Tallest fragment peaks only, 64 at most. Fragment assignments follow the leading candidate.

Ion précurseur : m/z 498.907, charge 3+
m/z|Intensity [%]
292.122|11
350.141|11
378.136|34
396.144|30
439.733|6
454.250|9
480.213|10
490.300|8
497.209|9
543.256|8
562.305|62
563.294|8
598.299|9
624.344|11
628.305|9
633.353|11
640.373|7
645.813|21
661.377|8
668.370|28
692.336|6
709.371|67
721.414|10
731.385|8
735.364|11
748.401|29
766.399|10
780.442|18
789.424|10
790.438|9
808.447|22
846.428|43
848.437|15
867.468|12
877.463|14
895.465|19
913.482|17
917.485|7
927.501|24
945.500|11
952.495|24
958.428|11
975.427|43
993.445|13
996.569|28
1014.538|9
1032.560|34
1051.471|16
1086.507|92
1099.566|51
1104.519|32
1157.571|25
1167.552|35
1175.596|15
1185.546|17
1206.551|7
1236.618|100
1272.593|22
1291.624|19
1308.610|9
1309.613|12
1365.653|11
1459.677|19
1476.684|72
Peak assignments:
  292.122 y2
  378.136 b3-H2O
  396.144 b3
  480.213 b8-NH3++
  645.813 b11++
  789.424 y7
  790.438 y7 M+1
  952.495 y8
  958.428 b8-H2O
  1086.507 b9-H2O
  1099.566 y9
  1104.519 b9
  1185.546 b10-H2O
  1236.618 y10
  1272.593 b11-H2O
  1365.653 y11
Proposed peptides:
  EEHFYRGGKVSW | confident
Modifications: none; Formula: C69H95N19O19; Cleavages seen: 8 of 11; Measured neutral mass: 1493.699 Da

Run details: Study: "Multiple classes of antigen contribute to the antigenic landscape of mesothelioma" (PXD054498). The sample was sourced from Homo sapiens. The peptides went into the measurement without being digested by a protease. Source instrument: Bruker Daltonics timsTOF series.